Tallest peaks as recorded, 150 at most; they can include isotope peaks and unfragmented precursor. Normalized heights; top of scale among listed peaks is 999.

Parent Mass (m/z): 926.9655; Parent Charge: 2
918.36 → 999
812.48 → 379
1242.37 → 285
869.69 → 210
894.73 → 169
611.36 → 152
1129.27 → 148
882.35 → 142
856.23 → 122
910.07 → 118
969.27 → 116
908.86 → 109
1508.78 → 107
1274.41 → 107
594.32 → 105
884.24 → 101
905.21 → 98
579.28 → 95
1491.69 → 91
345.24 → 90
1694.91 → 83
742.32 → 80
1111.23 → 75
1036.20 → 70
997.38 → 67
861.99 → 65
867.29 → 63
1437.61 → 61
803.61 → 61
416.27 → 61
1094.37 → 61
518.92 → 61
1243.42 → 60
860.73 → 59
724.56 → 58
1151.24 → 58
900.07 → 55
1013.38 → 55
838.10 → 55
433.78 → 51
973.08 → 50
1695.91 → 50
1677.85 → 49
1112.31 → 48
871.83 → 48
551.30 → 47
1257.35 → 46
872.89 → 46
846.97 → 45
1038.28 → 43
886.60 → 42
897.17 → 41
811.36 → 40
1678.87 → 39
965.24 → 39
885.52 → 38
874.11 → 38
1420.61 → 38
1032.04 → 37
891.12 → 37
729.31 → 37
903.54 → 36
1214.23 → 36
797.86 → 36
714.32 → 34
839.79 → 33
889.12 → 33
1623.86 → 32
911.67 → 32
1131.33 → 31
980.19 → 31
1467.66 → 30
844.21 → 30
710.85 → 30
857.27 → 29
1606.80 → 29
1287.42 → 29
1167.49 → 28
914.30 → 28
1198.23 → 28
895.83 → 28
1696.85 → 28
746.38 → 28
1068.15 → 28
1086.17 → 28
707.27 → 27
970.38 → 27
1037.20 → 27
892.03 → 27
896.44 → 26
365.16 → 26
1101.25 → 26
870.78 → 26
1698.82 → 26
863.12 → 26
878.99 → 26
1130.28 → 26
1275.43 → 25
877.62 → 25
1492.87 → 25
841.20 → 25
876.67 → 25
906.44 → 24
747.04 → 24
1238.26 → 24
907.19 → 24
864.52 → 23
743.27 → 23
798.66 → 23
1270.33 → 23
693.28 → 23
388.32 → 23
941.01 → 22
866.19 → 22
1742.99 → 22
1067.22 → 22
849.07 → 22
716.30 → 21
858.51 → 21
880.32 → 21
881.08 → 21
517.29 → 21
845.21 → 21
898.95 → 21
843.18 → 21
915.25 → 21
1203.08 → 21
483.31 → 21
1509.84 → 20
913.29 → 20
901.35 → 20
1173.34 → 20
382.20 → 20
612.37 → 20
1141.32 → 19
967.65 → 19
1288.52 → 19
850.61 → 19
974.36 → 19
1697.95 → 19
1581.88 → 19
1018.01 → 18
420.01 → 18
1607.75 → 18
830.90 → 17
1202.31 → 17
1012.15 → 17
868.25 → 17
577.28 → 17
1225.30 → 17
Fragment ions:
* 345.24 = b1
* 579.28 = b3
* 594.32 = y5-NH3
* 611.36 = y5
* 612.37 = y5 13C
* 742.32 = b4
* 743.27 = b4 13C
* 812.48 = b11++
* 856.23 = b5
* 857.27 = b5 13C
* 867.29 = y7-NH3
* 868.25 = y7-NH3 13C
* 884.24 = y7
* 969.27 = b6
* 970.38 = b6 13C
* 997.38 = y8
* 1094.37 = y9-NH3
* 1129.27 = b7
* 1130.28 = b7 13C
* 1242.37 = b8
* 1243.42 = b8 13C
* 1274.41 = y10
* 1275.43 = y10 13C
* 1437.61 = y11
* 1467.66 = b10
* 1508.78 = y12
* 1509.84 = y12 13C
Candidate: [TMT6plex]-DAYYNLC[Carbamidomethyl]LPQRPN (0.99)
PTMs: a TMT 6/10/11-plex tag on the N-terminus and carbamidomethylation on C7; Chemical formula: C79[13C]4H126N21[15N]O24S; Monoisotopic mass: 1851.9141 Da; Source protein: Ufm1-specific protease 2 (UFSP2, Q9NUQ7); Order taken from the database: P9-Q10, P12-N13

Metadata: The biological source of the sample is Homo sapiens. Sample conditions: run type: fraction series; material: hiPSC-derived pancreatic endocrine cells and adult pancreatic islets (mixed in TMT pool); extract: basic pH reversed-phase peptide fraction. Protease for the digest: trypsin. Run on Orbitrap Fusion, fragmented with CID. Expect fragment mass errors of up to 0.5 m/z.